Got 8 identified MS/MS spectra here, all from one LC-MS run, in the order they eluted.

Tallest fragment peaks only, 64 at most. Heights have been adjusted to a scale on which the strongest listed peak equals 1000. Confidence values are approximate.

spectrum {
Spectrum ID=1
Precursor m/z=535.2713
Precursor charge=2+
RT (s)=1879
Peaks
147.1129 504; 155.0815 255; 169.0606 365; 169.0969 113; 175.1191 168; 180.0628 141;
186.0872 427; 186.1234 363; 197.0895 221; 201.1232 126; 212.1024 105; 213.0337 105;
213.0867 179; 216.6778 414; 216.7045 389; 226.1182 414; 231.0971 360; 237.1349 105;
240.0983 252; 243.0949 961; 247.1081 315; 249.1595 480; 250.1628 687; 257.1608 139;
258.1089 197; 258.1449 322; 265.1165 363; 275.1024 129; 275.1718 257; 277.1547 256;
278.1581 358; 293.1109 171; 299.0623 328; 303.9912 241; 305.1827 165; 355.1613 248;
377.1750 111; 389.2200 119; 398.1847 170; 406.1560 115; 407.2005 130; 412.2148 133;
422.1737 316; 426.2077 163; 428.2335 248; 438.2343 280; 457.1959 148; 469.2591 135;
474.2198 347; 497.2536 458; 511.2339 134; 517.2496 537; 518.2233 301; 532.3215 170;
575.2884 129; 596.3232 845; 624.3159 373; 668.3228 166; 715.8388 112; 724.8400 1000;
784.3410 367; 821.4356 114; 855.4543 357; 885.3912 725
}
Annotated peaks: 231.0971 y2-H2O | 398.1847 b3 | 457.1959 y4-NH3 | 469.2591 a4 | 474.2198 y4 | 497.2536 b4 | 532.3215 b5-CH4SO | 596.3232 b5 | 821.4356 b7
Peptide: LM[+15.9949]HVVPQET (90%)
Elemental formula: C46H76N12O15S
Error: +0.6 ppm
Bonds covered: 4 of 8
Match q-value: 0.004
Organism: Bos taurus
Order not shown by the fragments: L1-H3, P6-Q7, E8-T9

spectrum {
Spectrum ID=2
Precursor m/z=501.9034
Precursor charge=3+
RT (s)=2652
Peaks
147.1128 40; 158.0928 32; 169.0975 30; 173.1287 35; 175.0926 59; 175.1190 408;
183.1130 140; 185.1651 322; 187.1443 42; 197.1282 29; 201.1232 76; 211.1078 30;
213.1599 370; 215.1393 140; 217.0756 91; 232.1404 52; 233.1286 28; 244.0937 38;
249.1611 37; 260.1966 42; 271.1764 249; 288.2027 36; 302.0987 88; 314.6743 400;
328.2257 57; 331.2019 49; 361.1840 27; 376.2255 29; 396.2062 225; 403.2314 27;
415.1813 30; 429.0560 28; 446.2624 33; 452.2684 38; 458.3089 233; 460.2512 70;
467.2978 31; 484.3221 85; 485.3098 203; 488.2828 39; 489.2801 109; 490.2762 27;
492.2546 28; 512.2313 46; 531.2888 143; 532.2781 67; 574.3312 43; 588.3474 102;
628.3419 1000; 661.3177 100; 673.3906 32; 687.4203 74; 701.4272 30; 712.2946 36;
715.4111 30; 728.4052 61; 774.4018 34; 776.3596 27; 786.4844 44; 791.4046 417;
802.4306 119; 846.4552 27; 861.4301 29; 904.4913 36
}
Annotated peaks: 158.0928 y1-NH3 | 175.1190 y1 | 403.2314 y3 | 512.2313 b4 | 532.2781 y4 | 661.3177 y5 | 712.2946 b6-H2O | 774.4018 y6 | 861.4301 y7
Peptide: M[+15.9949]HQVMSIEEVER (85%) or MHQVM[+15.9949]SIEEVER (5%)
Elemental formula: C61H102N18O22S2
Error: +1.7 ppm
Bonds covered: 7 of 11
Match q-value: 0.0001
Organism: Bos taurus
Order not shown by the fragments: M1-V4, V10-E11
Apparently also in the isolation window: DGEIVGLSGR, 2+, precursor 501.76. Ions: 232.1404 y2 | 302.0987 b3 | 415.1813 b4 | 489.2801 y5 | 588.3474 y6

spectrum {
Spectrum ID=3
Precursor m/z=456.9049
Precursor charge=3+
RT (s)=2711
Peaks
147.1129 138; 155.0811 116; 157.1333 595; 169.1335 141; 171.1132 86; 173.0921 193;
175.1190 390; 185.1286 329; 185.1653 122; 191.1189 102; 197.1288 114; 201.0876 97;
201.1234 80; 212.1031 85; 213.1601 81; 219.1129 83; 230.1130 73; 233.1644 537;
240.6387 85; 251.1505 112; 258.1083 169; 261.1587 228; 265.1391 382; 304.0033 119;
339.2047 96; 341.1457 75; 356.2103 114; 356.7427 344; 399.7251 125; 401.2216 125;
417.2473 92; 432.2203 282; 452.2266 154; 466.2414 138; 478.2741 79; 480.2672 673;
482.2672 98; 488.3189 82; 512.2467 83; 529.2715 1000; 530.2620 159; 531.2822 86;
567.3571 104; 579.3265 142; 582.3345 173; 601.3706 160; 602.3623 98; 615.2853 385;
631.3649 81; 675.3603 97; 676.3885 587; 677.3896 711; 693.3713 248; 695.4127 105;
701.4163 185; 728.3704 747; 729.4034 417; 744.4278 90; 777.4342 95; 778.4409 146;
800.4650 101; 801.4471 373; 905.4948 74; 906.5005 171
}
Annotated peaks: 175.1190 y1 | 251.1505 b2 | 265.1391 y5^2 | 432.2203 y4 | 478.2741 b4 | 512.2467 y5-NH3 | 529.2715 y5 | 675.3603 b6-H2O | 693.3713 b6
Peptide: IHLNSQFPGAER (99%)
Elemental formula: C60H93N19O18
Error: -1.3 ppm
Bonds covered: 6 of 11
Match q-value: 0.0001
Organism: Bos taurus
Order not shown by the fragments: I1-H2, L3-N4, S5-Q6, G9-E11
Apparently also in the isolation window: LFAEGATPVPHAR, 3+, precursor 455.91. Ions: 261.1587 b2 | 480.2672 y4 | 676.3885 y6 | 777.4342 y7 | 905.4948 y9

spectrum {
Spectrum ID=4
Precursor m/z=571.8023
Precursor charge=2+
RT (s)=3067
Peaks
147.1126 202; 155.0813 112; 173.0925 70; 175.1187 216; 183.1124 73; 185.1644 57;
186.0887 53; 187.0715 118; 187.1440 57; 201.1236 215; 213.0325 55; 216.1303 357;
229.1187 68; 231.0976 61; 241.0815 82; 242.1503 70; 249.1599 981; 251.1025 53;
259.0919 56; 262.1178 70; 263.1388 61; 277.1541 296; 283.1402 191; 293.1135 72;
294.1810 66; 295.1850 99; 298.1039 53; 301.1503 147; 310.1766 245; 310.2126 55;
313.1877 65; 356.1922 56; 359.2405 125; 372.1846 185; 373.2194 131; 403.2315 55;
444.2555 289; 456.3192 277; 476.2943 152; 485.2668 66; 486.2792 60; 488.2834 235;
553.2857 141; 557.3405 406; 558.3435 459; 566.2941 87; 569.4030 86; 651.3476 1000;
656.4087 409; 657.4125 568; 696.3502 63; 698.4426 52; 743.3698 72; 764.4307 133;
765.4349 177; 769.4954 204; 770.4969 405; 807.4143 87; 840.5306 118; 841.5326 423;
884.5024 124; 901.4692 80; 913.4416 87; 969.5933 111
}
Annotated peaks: 147.1126 y1 | 231.0976 a2 | 241.0815 b2-H2O | 259.0919 b2 | 298.1039 b3-H2O | 456.3192 y4 | 569.4030 y5 | 698.4426 y6 | 884.5024 y8
Peptide: EEGEEIPIVK (90%)
Elemental formula: C50H83N11O19
Error: +3.0 ppm
Bonds covered: 5 of 9
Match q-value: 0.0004
Organism: Bos taurus
Order not shown by the fragments: G3-E4, P7-V9
Apparently also in the isolation window: ATQALVLAPTR, 2+, precursor 570.84. Ions: 173.0925 b2 | 175.1187 y1 | 301.1503 b3 | 372.1846 b4 | 373.2194 y3 | 444.2555 y4 | 557.3405 y5 | 656.4087 y6 | 769.4954 y7 | 840.5306 y8

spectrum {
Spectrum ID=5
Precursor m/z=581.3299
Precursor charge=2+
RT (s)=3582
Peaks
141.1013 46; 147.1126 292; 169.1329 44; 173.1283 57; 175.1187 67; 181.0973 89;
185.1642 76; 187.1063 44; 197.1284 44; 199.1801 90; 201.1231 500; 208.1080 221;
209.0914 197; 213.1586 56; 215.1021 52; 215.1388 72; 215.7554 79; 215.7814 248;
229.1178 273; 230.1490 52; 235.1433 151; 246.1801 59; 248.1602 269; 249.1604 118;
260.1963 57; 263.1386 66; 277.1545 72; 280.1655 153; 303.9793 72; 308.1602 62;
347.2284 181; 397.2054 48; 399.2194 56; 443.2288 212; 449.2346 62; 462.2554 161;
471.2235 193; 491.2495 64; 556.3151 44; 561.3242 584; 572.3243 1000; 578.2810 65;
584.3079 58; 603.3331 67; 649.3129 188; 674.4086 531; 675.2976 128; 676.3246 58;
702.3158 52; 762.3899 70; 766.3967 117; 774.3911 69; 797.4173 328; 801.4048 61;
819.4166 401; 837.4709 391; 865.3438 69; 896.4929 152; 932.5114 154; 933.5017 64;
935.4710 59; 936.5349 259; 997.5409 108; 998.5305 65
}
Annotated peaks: 147.1126 y1 | 169.1329 internal-PV-CO | 173.1283 internal-VT-CO | 185.1642 internal-IV-CO | 187.1063 internal-VD-CO | 197.1284 internal-PV | 201.1231 internal-VT | 208.1080 b2-H2O | 209.0914 b2-NH3 | 213.1586 internal-IV | 215.1021 internal-VD | 230.1490 y2-H2O | 235.1433 internal-VY-CO | 248.1602 y2 | 249.1604 internal-YI-CO | 263.1386 internal-VY | 277.1545 internal-YI | 308.1602 b3-NH3 | 347.2284 y3 | 462.2554 y4 | 471.2235 b4-NH3 | 491.2495 internal-YIVD | 561.3242 y5 | 572.3243 prec-H2O^2 | 584.3079 b5-NH3 | 674.4086 y6 | 797.4173 b7-H2O | 837.4709 y7 | 896.4929 b8-H2O | 936.5349 y8 | 997.5409 b9-H2O
Peptide: QPVYIVDVTK (99%)
Elemental formula: C54H88N12O16
Error: +1.0 ppm
Bonds covered: 8 of 9
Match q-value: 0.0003
Organism: Bos taurus
Order not shown by the fragments: Q1-P2
Apparently also in the isolation window: DIIGLAETGSGK, 2+, precursor 580.81. Ions: 229.1178 b2 | 449.2346 y5 | 578.2810 y6 | 649.3129 y7 | 819.4166 y9

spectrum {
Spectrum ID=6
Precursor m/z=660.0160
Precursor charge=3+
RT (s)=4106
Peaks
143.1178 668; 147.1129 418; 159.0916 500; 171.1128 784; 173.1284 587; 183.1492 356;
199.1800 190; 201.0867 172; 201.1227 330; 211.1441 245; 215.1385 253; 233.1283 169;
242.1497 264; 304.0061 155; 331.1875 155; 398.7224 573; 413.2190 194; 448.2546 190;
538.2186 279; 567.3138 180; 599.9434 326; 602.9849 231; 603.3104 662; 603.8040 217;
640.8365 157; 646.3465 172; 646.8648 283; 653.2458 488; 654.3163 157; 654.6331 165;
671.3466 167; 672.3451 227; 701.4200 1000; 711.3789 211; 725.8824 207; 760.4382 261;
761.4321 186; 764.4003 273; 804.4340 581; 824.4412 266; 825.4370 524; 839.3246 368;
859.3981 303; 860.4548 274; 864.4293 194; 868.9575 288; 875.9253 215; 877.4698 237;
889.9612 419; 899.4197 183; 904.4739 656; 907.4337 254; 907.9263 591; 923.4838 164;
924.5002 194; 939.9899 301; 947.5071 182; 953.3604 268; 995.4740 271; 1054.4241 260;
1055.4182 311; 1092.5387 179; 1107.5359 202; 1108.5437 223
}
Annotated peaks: 143.1178 a2 | 147.1129 y1 | 159.0916 imm. W | 171.1128 b2 | 242.1497 b3 | 646.8648 y12^2 | 701.4200 y7 | 804.4340 y14^2 | 868.9575 y15^2 | 904.4739 y16^2 | 939.9899 y17^2
Peptide: VAAEWEVQNHIPSGTIVK (90%)
Elemental formula: C89H140N24O27
Error: -2.9 ppm
Bonds covered: 7 of 17
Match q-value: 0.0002
Organism: Bos taurus
Order not shown by the fragments: W5-E6, V7-I11, P12-V17

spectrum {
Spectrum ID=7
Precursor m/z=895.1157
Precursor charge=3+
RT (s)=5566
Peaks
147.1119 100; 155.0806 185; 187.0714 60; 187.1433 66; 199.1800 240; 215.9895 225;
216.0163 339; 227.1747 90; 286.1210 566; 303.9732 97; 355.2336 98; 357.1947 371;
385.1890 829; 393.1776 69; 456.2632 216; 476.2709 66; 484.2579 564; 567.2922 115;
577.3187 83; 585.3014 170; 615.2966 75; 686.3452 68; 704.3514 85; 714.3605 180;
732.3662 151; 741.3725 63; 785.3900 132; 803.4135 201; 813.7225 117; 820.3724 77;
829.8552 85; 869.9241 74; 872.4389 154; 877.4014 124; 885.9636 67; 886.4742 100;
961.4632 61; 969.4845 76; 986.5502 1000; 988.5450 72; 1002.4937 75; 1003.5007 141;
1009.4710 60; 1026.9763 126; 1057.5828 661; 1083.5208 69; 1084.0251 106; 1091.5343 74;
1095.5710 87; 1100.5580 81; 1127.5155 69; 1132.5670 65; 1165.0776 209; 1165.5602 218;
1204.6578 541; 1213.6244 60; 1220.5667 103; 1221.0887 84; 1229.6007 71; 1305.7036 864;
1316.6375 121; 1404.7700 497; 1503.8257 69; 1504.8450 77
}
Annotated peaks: 147.1119 y1 | 199.1800 a2 | 227.1747 b2 | 355.2336 b3 | 393.1776 y3 | 820.3724 y14^2 | 869.9241 y15^2 | 877.4014 y7 | 969.4845 y17^2 | 1026.9763 y18^2 | 1083.5208 y19^2 | 1084.0251 y19^2 isotope | 1091.5343 y9 | 1165.0776 y20^2 | 1220.5667 y21-NH3^2 | 1316.6375 y11
Peptide: LLQYLDQAVAHDPQTLEQNIMDK (90%)
Elemental formula: C117H187N31O39S
Error: -2.6 ppm
Bonds covered: 12 of 22
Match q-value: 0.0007
Organism: Bos taurus
Order not shown by the fragments: Q7-A8, A10-D12, P13-Q14, T15-L16, E17-I20, M21-D22

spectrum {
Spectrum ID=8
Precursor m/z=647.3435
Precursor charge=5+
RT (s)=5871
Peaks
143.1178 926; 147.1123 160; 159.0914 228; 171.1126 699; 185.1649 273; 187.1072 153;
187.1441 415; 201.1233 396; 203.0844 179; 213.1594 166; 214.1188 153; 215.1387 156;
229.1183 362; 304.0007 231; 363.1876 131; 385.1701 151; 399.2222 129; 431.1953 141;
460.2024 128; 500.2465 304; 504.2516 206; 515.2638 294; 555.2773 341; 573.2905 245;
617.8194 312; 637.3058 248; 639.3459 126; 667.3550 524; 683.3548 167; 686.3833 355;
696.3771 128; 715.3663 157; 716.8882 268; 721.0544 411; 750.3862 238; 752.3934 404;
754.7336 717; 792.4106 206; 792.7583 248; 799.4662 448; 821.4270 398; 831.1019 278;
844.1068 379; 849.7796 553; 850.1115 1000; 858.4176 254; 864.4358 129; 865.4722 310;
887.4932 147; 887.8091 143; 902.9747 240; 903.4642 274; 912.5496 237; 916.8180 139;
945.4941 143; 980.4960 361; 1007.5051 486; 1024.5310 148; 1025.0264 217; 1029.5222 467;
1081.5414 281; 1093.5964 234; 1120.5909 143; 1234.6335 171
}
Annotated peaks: 143.1178 a2 | 147.1123 y1 | 159.0914 imm. W | 171.1126 b2 | 185.1649 internal-VI-CO | 187.1441 internal-LT-CO | 201.1233 internal-SI | 213.1594 internal-VI | 214.1188 internal-VN | 215.1387 internal-LT | 229.1183 internal-ID | 363.1876 y3 | 399.2222 b4 | 500.2465 y4 | 504.2516 y8^2 | 555.2773 b6-H2O | 573.2905 b6 | 617.8194 y10^2 | 637.3058 y5 | 667.3550 y11^2 | 683.3548 y18^3 | 716.8882 y12^2 | 721.0544 y19^3 | 750.3862 y6 | 754.7336 y20^3 | 821.4270 y7 | 849.7796 y23^3 | 850.1115 y23^3 isotope | 858.4176 b9 | 902.9747 y16^2 | 945.4941 y26^3 | 1007.5051 y8 | 1024.5310 y18^2 | 1025.0264 y18^2 isotope | 1029.5222 b29^3 | 1120.5909 y9 | 1234.6335 y10
Peptide: AVIDSSIGDLTIDKGTDVVVNLWALHHSEK (99%)
Elemental formula: C143H230N38O47
Error: +1.1 ppm
Bonds covered: 20 of 29
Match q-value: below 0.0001
Order not shown by the fragments: A1-V2, I3-D4, G8-D9, D13-K14, G15-V18, S28-E29

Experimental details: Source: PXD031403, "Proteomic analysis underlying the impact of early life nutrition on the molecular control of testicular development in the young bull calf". The origin of the sample is Bos taurus. Holstein bull calves were fed a high or moderate plane of nutrition for the first 12 weeks of life. Testes parenchyma proteomes were compared to see how early life nutrition affects testicular development. Conditions of this sample: material: testes parenchyma. Proteins were cut into peptides with trypsin. Note that the data were acquired on Q Exactive with HCD fragmentation.